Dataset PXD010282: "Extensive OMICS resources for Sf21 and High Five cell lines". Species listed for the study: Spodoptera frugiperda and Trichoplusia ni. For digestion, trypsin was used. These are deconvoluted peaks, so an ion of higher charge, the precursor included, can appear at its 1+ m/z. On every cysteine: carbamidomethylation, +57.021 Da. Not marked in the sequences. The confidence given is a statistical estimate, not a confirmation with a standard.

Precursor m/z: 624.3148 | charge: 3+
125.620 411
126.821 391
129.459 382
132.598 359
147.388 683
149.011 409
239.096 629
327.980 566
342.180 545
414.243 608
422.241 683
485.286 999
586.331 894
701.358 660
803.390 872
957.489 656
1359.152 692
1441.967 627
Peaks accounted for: y4 at 414.24, y5 +A at 485.29, y6 +T at 586.33, y7 +D at 701.36, b7 at 803.39, y7-H2O 2+ at 342.18
Likeliest peptide: RLETESSPGAAADTAAPAR [probable, 90%]
Precursor error: +2.4 ppm; Matched intensity: 41%; Order taken from the database: R1-S7, P8-A12, A16-R19